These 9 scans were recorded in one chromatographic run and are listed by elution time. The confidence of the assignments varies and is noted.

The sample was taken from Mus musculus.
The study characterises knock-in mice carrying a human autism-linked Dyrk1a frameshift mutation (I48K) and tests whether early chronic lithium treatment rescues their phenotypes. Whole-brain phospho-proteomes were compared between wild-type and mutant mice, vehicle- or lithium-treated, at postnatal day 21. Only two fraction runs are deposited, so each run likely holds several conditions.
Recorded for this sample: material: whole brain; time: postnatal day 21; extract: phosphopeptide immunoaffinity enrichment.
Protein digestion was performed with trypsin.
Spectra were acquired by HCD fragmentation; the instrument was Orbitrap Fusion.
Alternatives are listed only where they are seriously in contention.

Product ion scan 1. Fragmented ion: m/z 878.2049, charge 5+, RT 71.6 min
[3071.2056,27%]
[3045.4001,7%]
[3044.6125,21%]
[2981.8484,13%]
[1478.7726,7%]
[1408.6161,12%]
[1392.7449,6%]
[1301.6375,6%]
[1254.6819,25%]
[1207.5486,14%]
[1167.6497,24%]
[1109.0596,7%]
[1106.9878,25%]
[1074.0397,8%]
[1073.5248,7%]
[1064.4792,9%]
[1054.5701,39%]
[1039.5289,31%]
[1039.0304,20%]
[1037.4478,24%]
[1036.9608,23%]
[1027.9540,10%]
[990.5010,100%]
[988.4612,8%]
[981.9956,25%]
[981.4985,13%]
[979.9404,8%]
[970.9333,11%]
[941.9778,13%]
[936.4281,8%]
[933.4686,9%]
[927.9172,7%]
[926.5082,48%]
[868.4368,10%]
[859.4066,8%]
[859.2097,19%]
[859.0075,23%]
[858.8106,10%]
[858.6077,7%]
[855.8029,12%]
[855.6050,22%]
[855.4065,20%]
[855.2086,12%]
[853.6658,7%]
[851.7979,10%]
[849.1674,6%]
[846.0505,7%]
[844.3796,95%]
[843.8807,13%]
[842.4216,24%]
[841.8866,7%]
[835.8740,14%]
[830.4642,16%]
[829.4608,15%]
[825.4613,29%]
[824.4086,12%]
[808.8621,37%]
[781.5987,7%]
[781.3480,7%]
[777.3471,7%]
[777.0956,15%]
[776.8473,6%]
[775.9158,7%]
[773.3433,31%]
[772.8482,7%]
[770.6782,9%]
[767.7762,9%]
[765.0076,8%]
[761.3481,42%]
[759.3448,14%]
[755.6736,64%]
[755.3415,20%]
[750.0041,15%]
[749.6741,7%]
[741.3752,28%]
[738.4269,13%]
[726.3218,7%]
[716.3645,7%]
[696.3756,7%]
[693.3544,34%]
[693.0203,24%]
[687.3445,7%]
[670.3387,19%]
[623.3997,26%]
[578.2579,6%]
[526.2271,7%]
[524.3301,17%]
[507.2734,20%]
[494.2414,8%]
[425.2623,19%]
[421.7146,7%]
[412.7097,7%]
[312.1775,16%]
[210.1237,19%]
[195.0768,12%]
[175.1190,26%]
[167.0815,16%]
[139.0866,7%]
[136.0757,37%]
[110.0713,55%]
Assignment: (tmtpro)-SDYATYSN(deam)SNHAAPS(ph)SNASPPEGFASHSLQTSDVVIHR
How sure: very likely, 85%
Assigned peaks:
mz,ion
175.1190,y1
312.1775,y2
425.2623,y3
524.3301,y4
623.3997,y5
738.4269,y6
825.4613,y7
926.5082,y8
1054.5701,y9
1167.6497,y10
1254.6819,y11
696.3756,y12++
1478.7726,y13
941.9778,y17++
990.5010,y18++
1039.0304,y19++
693.0203,y19+++
507.2734,b2
670.3387,b3
741.3752,b4
842.4216,b5
1207.5486,b8
1408.6161,b10
773.3433,b11++
808.8621,b12++
844.3796,b13++
933.4686,y17-NH3++
981.4985,y18-H2O++
981.9956,y18-NH3++
1074.0397,y20-NH3++
1109.0596,y21-H2O++
1301.6375,y25-H3PO4++
824.4086,b5-H2O
835.8740,b13-NH3++
970.9333,b16-H3PO4++
1027.9540,b17-H3PO4++
1106.9878,b19-H3PO4++
858.6077,prec-H3PO4^5
110.0713,H immonium
136.0757,Y immonium
693.3544,y19+++ 13C
858.8106,prec-H3PO4^5 13C
859.0075,prec-H3PO4^5 13C2
859.2097,prec-H3PO4^5 13C3
1039.5289,y19++ 13C

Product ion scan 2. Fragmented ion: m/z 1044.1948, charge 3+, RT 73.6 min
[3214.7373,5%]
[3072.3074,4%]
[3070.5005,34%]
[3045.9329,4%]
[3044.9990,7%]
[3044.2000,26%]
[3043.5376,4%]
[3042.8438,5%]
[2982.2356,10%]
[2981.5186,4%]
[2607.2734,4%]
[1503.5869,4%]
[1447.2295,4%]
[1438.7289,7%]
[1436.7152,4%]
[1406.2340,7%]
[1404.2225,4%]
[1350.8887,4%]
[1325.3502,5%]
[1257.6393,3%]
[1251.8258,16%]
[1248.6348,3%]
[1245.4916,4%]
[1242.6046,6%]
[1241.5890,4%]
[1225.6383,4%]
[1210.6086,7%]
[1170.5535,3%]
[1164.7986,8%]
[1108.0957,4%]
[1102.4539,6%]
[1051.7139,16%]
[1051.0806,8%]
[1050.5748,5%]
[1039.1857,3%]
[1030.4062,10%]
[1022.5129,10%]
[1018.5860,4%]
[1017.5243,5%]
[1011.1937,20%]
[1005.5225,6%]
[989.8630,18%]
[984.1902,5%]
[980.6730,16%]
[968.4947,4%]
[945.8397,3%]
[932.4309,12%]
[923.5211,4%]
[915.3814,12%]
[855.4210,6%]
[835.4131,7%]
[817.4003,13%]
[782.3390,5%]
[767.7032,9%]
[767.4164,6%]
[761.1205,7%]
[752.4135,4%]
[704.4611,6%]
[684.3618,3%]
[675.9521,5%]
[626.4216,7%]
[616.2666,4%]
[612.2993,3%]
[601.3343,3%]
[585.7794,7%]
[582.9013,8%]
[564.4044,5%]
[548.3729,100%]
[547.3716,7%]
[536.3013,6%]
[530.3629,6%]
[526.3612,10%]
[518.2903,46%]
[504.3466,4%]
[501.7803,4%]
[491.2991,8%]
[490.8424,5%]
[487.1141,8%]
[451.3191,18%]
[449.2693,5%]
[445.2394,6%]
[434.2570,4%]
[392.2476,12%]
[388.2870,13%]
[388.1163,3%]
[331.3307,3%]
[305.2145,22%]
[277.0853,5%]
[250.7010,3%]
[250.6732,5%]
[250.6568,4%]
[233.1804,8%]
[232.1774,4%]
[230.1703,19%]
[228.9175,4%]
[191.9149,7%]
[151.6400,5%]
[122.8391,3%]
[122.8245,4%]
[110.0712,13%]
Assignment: (tmtpro)-SGSPS(ph)DN(deam)SGAEEM(ox)EVSLAK(tmtpro)PK(tmtpro) as its M+1 isotope
How sure: very likely, 90%
Assigned peaks:
mz,ion
451.3191,y1
548.3729,y2
980.6730,y3
490.8424,y3++
1051.7139,y4
526.3612,y4++
1164.7986,y5
582.9013,y5++
1251.8258,y6
626.4216,y6++
1350.8887,y7
675.9521,y7++
1050.5748,y14++
1108.0957,y15++
392.2476,b1
449.2693,b2
536.3013,b3
915.3814,b6
1030.4062,b7
1245.4916,b10
1503.5869,b12
530.3629,y2-H2O
1018.5860,y14-CH4SO++
1248.6348,y18-H3PO4++
518.2903,b3-H2O
782.3390,b5-H2O
817.4003,b6-H3PO4
932.4309,b7-H3PO4
1242.6046,b19-H3PO4++
1011.1937,prec-H3PO4+++
277.0853,internal EM(ox)
504.3466,internal AK(tmtpro)
704.4611,internal SLAK(tmtpro)
305.2145,intact tag
1051.0806,y14++ 13C

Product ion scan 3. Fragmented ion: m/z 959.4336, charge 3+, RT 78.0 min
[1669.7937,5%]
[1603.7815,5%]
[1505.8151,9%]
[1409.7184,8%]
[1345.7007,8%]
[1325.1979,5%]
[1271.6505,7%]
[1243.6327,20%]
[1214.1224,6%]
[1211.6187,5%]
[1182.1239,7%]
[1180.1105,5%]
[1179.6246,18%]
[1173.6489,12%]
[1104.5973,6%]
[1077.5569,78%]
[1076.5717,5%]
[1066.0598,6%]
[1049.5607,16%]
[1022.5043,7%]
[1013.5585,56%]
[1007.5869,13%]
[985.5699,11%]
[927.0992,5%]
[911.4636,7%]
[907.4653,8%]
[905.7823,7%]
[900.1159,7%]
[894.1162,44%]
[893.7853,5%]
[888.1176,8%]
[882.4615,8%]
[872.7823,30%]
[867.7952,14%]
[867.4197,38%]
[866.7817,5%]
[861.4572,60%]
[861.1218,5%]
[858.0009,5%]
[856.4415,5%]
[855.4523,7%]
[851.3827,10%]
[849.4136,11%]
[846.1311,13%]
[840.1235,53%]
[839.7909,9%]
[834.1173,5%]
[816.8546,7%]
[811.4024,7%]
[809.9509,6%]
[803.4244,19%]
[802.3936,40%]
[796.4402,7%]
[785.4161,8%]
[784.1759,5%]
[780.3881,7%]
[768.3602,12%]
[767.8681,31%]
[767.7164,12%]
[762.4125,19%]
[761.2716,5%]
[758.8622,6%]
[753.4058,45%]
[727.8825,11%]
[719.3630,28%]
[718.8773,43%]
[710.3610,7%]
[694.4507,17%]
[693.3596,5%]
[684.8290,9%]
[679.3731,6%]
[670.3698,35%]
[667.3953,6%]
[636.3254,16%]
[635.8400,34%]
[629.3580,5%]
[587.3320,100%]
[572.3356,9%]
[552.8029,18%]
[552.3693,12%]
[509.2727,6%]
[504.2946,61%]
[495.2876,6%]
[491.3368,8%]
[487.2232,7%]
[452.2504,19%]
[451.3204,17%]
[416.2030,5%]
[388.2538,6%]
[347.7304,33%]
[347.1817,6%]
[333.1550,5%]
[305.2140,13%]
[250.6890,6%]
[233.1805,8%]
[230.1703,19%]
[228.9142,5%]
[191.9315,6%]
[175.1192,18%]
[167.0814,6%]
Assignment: (tmtpro)-M(ox)GPSSSPIPS(ph)PS(ph)PS(ph)PTDSK(tmtpro)R
How sure: near certain, 98%
Assigned peaks:
mz,ion
175.1192,y1
694.4507,y3
347.7304,y3++
1007.5869,y6
504.2946,y6++
636.3254,y8++
452.2504,b1
509.2727,b2
693.3596,b4
780.3881,b5
867.4197,b6
1077.5569,b8
495.2876,y6-H2O++
1173.6489,y8-H3PO4
587.3320,y8-H3PO4++
719.3630,y10-H3PO4++
851.3827,y12-H3PO4++
629.3580,b4-CH4SO
803.4244,b6-CH4SO
849.4136,b6-H2O
1013.5585,b8-CH4SO
1243.6327,b10-H3PO4
1049.5607,a8
305.2140,intact tag

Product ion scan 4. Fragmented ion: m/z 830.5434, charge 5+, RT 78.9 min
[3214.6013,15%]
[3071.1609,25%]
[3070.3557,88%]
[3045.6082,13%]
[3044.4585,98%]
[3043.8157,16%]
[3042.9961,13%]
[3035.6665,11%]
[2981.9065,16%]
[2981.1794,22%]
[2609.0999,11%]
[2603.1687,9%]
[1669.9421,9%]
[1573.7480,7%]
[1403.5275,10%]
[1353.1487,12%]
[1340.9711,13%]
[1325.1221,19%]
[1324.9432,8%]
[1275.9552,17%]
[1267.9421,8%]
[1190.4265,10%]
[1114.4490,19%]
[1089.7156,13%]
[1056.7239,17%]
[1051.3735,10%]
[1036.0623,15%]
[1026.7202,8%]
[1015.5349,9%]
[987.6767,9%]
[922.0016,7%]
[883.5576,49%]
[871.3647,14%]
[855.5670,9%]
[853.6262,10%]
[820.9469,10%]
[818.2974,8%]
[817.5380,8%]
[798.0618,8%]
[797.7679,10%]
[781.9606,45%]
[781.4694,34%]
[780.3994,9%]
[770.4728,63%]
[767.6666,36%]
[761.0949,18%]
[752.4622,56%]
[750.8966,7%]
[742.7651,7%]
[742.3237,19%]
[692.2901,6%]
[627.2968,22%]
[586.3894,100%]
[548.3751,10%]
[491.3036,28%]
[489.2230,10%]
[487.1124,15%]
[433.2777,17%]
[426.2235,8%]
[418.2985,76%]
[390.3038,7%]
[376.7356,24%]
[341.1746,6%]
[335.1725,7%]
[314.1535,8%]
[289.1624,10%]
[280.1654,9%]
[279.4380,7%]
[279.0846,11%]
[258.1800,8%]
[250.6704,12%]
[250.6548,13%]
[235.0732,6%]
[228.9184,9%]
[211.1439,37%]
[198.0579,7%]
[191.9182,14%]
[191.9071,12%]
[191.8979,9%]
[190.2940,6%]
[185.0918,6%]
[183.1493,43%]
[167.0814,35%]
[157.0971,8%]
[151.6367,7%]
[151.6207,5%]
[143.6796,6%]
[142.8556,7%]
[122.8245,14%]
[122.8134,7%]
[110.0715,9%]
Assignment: (tmtpro)-LPAPSLPLM(ox)MEGNGN(deam)GHEHC(cam)S(ph)DC(cam)ENEEDNSHNR
How sure: likely, 75%
Alternatives: (tmtpro)-LPAPSLPLM(ox)MEGN(deam)GNGHEHC(cam)S(ph)DC(cam)ENEEDNSHNR [long shot, 15%]
Assigned peaks, assuming the first:
mz,ion
289.1624,y2
426.2235,y3
627.2968,y5
314.1535,y5++
742.3237,y6
871.3647,y7
1114.4490,y9
1403.5275,y11
1324.9432,y22++
418.2985,b1
586.3894,b3
770.4728,b5
883.5576,b6
1190.4265,y20-H3PO4++
1275.9552,y22-H3PO4++
752.4622,b5-H2O
390.3038,a1
855.5670,a6
489.2230,internal PLM(ox)M
110.0715,H immonium

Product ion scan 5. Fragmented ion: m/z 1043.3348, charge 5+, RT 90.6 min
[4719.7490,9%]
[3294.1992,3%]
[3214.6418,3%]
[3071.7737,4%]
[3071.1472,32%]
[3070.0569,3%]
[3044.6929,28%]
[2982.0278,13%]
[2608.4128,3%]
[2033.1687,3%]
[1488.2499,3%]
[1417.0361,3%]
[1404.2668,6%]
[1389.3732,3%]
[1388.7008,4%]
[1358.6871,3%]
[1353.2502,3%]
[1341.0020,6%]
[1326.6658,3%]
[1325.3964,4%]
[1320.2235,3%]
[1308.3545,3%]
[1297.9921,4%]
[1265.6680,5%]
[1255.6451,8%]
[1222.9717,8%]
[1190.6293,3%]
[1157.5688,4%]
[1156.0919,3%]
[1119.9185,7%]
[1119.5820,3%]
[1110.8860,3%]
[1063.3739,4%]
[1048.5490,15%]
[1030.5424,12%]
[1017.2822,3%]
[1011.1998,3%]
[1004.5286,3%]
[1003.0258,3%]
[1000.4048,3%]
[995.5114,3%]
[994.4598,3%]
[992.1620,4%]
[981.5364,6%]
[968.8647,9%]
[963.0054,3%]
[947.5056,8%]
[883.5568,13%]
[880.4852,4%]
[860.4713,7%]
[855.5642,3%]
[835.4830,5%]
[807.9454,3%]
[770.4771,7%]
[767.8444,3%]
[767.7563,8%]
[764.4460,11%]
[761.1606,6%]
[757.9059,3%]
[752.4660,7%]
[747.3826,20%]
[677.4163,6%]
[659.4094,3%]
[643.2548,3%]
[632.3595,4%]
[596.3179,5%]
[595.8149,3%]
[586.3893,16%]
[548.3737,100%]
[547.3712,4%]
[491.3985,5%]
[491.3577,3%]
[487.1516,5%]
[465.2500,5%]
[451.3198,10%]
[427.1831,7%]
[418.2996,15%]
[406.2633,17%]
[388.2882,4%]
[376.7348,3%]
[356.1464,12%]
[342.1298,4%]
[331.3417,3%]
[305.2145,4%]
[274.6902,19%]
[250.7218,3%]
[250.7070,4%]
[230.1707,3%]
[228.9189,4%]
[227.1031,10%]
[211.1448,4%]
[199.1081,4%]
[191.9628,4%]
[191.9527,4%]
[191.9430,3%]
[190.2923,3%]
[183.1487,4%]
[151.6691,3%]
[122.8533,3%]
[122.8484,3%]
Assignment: (tmtpro)-TPEDISTPPEGTK(tmtpro)PC(cam)LQTPVTSERGS(ph)PIVQEPEEASEPK(tmtpro) as its M+2 isotope
How sure: toss-up, 45%
Alternatives: (tmtpro)-TPEDISTPPEGTK(tmtpro)PC(cam)LQT(ph)PVTSERGSPIVQEPEEASEPK(tmtpro) as its M+2 isotope [long shot, 25%]; (tmtpro)-TPEDISTPPEGTK(tmtpro)PC(cam)LQTPVTS(ph)ERGSPIVQEPEEASEPK(tmtpro) as its M+2 isotope [long shot, 10%]; (tmtpro)-TPEDISTPPEGTK(tmtpro)PC(cam)LQTPVT(ph)SERGSPIVQEPEEASEPK(tmtpro) as its M+2 isotope [long shot, 5%]
The fragments leave the site open.
Assigned peaks, assuming the first:
mz,ion
451.3198,y1
548.3737,y2
274.6902,y2++
677.4163,y3
764.4460,y4
835.4830,y5
1190.6293,y8
595.8149,y8++
406.2633,b1
632.3595,b3
747.3826,b4
860.4713,b5
947.5056,b6
1048.5490,b7
981.5364,b13++
1297.9921,b30+++
1341.0020,b31+++
659.4094,y3-H2O
1488.2499,y24-NH3++
1030.5424,b7-H2O
342.1298,internal PED
356.1464,internal EPE
427.1831,internal PEEA
643.2548,internal PEEASE
305.2145,intact tag
596.3179,y8++ 13C

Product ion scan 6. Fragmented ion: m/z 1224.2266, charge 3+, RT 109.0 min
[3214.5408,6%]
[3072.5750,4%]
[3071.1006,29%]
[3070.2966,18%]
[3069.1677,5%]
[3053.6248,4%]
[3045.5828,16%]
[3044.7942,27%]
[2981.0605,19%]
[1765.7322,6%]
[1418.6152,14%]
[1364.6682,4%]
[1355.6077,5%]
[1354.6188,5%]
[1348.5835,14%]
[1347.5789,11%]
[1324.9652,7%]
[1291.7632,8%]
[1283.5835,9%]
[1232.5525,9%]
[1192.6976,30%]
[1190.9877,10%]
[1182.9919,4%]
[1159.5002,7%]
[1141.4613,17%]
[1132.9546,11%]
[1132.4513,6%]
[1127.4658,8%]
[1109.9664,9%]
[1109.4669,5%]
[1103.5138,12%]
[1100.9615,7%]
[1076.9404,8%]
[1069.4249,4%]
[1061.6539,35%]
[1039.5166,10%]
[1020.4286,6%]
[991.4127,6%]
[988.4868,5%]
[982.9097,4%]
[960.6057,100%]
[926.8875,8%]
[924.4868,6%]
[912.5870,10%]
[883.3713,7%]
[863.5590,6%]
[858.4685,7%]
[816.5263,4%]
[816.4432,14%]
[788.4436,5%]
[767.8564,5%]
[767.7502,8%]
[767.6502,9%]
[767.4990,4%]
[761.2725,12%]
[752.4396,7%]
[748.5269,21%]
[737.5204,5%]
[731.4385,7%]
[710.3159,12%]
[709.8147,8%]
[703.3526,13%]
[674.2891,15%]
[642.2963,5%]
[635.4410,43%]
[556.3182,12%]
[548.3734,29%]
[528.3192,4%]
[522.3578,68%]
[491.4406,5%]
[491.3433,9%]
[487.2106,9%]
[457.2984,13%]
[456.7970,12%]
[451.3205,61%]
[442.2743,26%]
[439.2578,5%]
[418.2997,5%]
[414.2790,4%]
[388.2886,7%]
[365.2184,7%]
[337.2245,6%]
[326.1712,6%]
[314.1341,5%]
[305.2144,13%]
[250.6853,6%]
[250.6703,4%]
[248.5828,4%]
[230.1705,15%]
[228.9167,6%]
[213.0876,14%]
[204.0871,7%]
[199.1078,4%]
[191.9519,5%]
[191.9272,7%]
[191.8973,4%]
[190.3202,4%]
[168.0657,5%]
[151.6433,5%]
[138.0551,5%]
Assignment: (tmtpro)-HNM(ox)IGDDEDAYS(ph)DSEGNEVMTPDILAK(tmtpro)
How sure: very likely, 90%
Alternatives: (tmtpro)-HNM(ox)IGDDEDAYSDS(ph)EGNEVMTPDILAK(tmtpro) [long shot, 5%]
The fragments leave the site open.
Assigned peaks, assuming the first:
mz,ion
451.3205,y1
522.3578,y2
635.4410,y3
748.5269,y4
863.5590,y5
960.6057,y6
1061.6539,y7
1192.6976,y8
1291.7632,y9
442.2743,b1
556.3182,b2
703.3526,b3
816.4432,b4
988.4868,b6
1103.5138,b7
1232.5525,b8
1347.5789,b9
674.2891,b9++
1418.6152,b10
709.8147,b10++
752.4396,b4-CH4SO
924.4868,b6-CH4SO
1039.5166,b7-CH4SO
1283.5835,b9-CH4SO
1354.6188,b10-CH4SO
1765.7322,b13-H3PO4
883.3713,b13-H3PO4++
926.8875,b14-H3PO4++
991.4127,b15-H3PO4++
1076.9404,b17-H3PO4++
1141.4613,b18-H3PO4++
1190.9877,b19-H3PO4++
414.2790,a1
528.3192,a2
788.4436,a4
199.1078,internal TP
213.0876,internal PD
314.1341,internal TPD
326.1712,internal PDI
439.2578,internal PDIL
305.2144,intact tag
710.3159,b10++ 13C
1348.5835,b9 13C

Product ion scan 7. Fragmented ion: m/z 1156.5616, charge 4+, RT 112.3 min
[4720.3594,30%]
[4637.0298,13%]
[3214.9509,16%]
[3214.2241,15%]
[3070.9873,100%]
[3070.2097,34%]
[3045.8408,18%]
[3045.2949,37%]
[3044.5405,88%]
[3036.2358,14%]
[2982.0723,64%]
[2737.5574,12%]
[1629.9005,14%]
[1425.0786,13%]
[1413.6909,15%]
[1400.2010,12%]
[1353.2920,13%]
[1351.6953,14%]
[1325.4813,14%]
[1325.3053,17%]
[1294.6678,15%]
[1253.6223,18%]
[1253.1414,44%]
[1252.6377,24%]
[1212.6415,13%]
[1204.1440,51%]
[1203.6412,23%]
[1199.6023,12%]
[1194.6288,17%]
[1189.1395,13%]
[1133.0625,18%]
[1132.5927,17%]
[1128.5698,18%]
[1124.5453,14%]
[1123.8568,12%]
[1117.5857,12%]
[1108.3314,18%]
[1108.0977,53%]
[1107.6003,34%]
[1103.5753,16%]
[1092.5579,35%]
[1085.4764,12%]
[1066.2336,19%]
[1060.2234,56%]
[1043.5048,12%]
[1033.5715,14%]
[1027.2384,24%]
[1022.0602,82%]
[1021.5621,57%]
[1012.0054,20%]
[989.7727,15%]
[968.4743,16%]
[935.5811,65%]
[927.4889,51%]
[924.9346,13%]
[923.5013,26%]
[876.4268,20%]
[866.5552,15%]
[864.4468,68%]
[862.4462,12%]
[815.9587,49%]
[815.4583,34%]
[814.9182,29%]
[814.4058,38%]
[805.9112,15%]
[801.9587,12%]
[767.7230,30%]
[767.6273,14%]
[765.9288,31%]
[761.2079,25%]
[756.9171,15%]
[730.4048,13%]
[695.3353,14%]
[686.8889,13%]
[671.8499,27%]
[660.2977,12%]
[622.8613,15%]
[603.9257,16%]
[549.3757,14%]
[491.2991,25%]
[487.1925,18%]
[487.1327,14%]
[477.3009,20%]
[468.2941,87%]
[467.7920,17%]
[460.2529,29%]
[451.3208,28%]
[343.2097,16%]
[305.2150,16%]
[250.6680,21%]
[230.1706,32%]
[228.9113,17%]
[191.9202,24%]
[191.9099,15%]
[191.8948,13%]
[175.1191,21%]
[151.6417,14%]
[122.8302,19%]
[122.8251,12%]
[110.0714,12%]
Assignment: (tmtpro)-EK(tmtpro)S(ph)PPDQSAVPNT(ph)PPST(ph)PVK(tmtpro)LEEDLPQEPTSR
How sure: likely, 65%
Alternatives: (tmtpro)-EK(tmtpro)S(ph)PPDQSAVPNT(ph)PPS(ph)TPVK(tmtpro)LEEDLPQEPTSR [long shot, 20%]
The fragments leave the site open.
Assigned peaks, assuming the first:
mz,ion
175.1191,y1
460.2529,y4
814.4058,y7
927.4889,y8
1413.6909,y12
923.5013,y13++
1021.5621,y15++
1252.6377,y19++
866.5552,b2
1033.5715,b3
671.8499,b6++
814.9182,b9++
864.4468,b10++
1203.6412,y19-H3PO4++
935.5811,b3-H3PO4
468.2941,b3-H3PO4++
622.8613,b6-H3PO4++
686.8889,b7-H3PO4++
730.4048,b8-H3PO4++
765.9288,b9-H3PO4++
805.9112,b9-H2O++
1629.9005,b10-H3PO4
815.4583,b10-H3PO4++
305.2150,intact tag
815.9587,b10-H3PO4++ 13C
1022.0602,y15++ 13C
1204.1440,y19-H3PO4++ 13C
1253.1414,y19++ 13C

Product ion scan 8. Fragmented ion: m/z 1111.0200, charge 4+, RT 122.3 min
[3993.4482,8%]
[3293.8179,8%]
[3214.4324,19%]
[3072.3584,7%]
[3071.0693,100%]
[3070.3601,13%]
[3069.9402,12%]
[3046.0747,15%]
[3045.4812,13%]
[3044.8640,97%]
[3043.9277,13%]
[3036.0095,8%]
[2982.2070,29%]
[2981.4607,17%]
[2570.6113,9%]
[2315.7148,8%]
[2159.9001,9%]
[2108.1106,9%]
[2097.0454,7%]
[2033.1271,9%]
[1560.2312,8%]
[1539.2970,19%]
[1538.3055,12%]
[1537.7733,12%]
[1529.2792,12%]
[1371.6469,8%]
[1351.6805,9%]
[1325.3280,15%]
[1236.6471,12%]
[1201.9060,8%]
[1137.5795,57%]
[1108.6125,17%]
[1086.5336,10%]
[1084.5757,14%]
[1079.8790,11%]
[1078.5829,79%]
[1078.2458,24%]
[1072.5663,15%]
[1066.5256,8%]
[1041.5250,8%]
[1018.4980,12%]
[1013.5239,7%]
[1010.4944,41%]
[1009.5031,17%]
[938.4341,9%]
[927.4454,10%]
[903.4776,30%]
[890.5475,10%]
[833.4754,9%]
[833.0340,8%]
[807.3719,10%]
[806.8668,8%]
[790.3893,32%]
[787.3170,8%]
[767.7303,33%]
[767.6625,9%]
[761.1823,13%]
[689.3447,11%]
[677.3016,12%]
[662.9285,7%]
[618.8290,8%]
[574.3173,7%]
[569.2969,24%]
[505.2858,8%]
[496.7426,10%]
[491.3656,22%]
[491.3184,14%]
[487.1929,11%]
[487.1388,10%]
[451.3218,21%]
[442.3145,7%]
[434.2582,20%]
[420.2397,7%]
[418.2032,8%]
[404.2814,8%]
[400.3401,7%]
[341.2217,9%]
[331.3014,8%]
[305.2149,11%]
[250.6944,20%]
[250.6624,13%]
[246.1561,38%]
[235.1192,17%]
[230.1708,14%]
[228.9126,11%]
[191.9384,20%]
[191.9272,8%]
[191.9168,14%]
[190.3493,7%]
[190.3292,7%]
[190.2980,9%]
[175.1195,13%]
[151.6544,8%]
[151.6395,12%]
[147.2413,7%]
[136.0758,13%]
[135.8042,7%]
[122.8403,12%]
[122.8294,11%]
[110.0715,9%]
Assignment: (tmtpro)-EPSGNHT(ph)PPQLS(ph)PSLSQSTYTTGGSLDVPHIIMQGDAR as its M+1 isotope
How sure: long shot, 30%
Alternatives: (tmtpro)-EPSGNHTPPQLS(ph)PSLSQS(ph)TYTTGGSLDVPHIIMQGDAR as its M+1 isotope [long shot, 10%]; (tmtpro)-EPSGNHTPPQLS(ph)PSLS(ph)QSTYTTGGSLDVPHIIMQGDAR as its M+1 isotope [long shot, 10%]; (tmtpro)-EPSGNHTPPQLS(ph)PS(ph)LSQSTYTTGGSLDVPHIIMQGDAR as its M+1 isotope [long shot, 10%]
The fragments leave the site open.
Assigned peaks, assuming the first:
mz,ion
175.1195,y1
246.1561,y2
418.2032,y4
677.3016,y6
790.3893,y7
903.4776,y8
1137.5795,y10
569.2969,y10++
1236.6471,y11
618.8290,y11++
1351.6805,y12
1066.5256,y20++
434.2582,b1
1009.5031,b7-H3PO4
3072.3584,b26-NH3
110.0715,H immonium
136.0758,Y immonium
305.2149,intact tag

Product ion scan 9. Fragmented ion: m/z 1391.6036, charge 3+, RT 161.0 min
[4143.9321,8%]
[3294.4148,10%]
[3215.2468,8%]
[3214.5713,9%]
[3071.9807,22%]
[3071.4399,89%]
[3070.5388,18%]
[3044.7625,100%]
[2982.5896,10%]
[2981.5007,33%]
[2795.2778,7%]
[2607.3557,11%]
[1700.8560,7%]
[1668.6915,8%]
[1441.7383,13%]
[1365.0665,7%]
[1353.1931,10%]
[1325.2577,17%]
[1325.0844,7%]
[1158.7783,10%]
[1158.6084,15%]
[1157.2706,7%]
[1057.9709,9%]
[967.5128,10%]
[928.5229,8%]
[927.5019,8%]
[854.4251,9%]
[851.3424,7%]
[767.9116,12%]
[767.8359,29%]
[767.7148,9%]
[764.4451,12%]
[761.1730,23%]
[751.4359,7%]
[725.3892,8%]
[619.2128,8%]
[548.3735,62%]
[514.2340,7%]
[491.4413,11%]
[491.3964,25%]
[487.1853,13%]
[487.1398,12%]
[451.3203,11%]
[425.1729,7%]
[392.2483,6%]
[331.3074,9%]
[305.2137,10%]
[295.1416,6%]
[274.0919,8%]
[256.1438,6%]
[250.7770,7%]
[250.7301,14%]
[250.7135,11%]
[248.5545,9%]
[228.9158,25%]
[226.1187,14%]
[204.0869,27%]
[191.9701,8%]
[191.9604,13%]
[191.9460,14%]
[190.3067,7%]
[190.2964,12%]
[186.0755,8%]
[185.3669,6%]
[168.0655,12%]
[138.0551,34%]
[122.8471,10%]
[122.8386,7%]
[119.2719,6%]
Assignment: (tmtpro)-SEGFELYNNSAQNGS(ph)PES(ph)PQMPWTEYSEPK(tmtpro) as its M+1 isotope
How sure: long shot, 20%
Alternatives: (tmtpro)-SEGFELY(ph)NNS(ph)AQN(deam)GSPESPQMPWTEYSEPK(tmtpro) [long shot, 10%]; (tmtpro)-SEGFELY(ph)NNSAQNGS(ph)PESPQMPWTEYSEPK(tmtpro) as its M+1 isotope [long shot, 10%]; (tmtpro)-SEGFELY(ph)NNSAQNGSPES(ph)PQMPWTEYSEPK(tmtpro) as its M+1 isotope [long shot, 10%]
Assigned peaks, assuming the first:
mz,ion
451.3203,y1
548.3735,y2
764.4451,y4
927.5019,y5
392.2483,b1
725.3892,b4
854.4251,b5
967.5128,b6
305.2137,intact tag